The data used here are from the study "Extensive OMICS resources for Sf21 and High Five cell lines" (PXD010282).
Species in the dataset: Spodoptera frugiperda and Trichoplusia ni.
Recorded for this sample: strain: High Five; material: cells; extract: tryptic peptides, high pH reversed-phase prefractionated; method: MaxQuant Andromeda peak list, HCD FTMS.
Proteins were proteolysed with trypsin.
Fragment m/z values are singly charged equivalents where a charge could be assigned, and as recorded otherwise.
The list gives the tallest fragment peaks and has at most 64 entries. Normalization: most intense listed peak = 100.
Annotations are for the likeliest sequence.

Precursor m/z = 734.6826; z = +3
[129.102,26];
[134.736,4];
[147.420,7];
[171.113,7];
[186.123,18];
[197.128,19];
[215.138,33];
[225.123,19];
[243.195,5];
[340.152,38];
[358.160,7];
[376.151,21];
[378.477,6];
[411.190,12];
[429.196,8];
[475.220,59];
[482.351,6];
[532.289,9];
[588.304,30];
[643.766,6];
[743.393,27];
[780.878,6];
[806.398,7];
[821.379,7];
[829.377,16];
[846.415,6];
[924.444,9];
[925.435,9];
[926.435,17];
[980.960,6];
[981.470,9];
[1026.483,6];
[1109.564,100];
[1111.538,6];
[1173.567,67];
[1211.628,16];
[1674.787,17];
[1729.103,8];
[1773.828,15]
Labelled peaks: 532.289 y4; 846.415 y7 +AEN; 1173.567 y10 +PTE; 780.878 y14++; 1674.787 y15 +N; 1773.828 y16 +V; 358.160 b3 +ELD; 429.196 b4 +A; 829.377 y7-NH3; 1109.564 y10-CH4SO; 225.123 b2-H2O; 340.152 b3-H2O; 411.190 b4-H2O; 215.138 a2
Call: ELDAVNSDGKPTEAENPM(ox)LR
Estimated probability: 0.90
Alternatives: n/a
PTMs: oxidation on M18 | Precursor mass error: -0.5 ppm | Share of listed intensity explained: 51% | Cleavages seen: 7 of 19 | Protein: Nucleoporin NDC1 (LOC113496936, A0A7E5VUX6) | Residues: 351-370 | Protein's organism: Trichoplusia ni